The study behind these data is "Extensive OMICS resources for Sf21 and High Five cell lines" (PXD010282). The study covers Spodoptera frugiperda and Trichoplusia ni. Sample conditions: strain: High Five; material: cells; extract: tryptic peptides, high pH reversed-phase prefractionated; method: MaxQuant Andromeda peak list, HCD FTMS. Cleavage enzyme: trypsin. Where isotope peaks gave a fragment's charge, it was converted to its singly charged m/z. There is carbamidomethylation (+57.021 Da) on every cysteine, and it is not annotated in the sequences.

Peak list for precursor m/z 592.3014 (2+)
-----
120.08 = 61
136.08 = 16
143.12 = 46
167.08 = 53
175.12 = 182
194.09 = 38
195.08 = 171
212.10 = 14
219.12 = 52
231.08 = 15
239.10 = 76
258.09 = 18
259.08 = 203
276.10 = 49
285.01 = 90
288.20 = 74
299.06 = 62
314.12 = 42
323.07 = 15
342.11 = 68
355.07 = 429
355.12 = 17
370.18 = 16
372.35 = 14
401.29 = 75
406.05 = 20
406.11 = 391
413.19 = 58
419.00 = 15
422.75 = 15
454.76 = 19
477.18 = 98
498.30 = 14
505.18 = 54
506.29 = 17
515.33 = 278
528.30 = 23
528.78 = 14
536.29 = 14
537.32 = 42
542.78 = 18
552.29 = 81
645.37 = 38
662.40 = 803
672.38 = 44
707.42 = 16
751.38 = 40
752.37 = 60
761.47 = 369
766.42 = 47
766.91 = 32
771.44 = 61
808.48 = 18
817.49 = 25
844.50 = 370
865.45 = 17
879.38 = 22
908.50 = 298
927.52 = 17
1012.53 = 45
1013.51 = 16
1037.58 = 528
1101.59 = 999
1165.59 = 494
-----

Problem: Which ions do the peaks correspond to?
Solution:
| m/z | ion |
|---|---|
| 175.12 | y(1) +R |
| 288.20 | y(2) +I |
| 401.29 | y(3) +L |
| 515.33 | y(4) +N |
| 662.40 | y(5) +F |
| 761.47 | y(6) +V |
| 908.50 | y(7) +M[Oxidation] |
| 454.76 | y(7)++ |
| 276.10 | b(2) +QM[Oxidation] |
| 498.30 | y(4)-NH3 |
| 645.37 | y(5)-NH3 |
| 844.50 | y(7)-CH4SO |
| 422.75 | y(7)-CH4SO++ |
| 212.10 | b(2)-CH4SO |
| 258.09 | b(2)-H2O |
| 259.08 | b(2)-NH3 |
| 406.11 | b(3)-NH3 |
| 505.18 | b(4)-NH3 |
| 120.08 | immonium F |

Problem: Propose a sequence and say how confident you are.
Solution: QM[Oxidation]M[Oxidation]VFNLIR (99%)

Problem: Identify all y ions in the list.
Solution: y1, y2, y3, y4, y5, y6 and y7.